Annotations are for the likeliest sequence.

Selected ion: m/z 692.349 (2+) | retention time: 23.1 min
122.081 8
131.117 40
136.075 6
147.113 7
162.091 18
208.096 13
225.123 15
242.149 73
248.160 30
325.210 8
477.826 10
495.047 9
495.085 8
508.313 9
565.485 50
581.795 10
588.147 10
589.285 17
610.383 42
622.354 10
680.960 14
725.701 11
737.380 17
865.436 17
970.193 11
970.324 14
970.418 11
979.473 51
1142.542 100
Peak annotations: 147.113 y1, 248.160 y2, 508.313 y4, 622.354 y5, 737.380 y6, 865.436 y7, 979.473 y8, 1142.542 y9, 242.149 b2, 225.123 b2-NH3, 136.075 immonium Y
Top hit: LQYNQDNFITK - 99%
Formula: C62H94N16O20
Calculated mass: 1382.6830 Da
Explained intensity: 52%
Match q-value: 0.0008
Observed mass: 1382.683 Da
Stretches of unproven order: L1-Q2, F8-I9

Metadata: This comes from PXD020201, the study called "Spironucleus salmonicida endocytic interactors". The sample originates from Spironucleus salmonicida. The proteins were cleaved with trypsin. The instrument in this experiment was Orbitrap Fusion Lumos.